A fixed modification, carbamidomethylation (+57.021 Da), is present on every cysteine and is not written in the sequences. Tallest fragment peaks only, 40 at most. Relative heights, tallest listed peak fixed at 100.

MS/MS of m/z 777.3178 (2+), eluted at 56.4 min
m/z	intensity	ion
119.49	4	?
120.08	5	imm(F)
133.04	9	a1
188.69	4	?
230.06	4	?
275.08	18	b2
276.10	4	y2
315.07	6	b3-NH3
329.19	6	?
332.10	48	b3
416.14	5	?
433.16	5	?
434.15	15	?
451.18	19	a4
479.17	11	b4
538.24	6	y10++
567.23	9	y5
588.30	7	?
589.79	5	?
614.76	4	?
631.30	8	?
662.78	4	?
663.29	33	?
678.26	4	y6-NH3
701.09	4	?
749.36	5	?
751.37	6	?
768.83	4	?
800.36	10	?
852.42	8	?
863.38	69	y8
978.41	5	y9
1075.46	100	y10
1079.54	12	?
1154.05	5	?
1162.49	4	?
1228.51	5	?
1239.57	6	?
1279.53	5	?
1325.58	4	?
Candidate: CNGFPDPAQGPHPC [99%]
Molecular formula: C65H92N20O21S2 | Calculated mass: 1552.6187 Da | Share of listed intensity explained: 63% | Bonds covered: 7 of 13 | Measured neutral mass: 1552.621 Da | Residues whose order the peaks leave open: C1-N2, P7-Q9, G10-H12, P13-C14

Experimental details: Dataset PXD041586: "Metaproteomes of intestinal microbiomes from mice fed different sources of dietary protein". Fecal pellets bead-beaten in SDT buffer, FASP with trypsin digestion; 600 ng peptides on 75 cm C18 EASY-Spray column, 140-min gradient, Q Exactive HF data-dependent acquisition; spectral counting. Conditions of this sample: strain: C57BL/6J; material: feces; treatment: 20% casein protein diet. Enzymatic digestion was performed using trypsin. These are HCD spectra acquired on Q Exactive HF.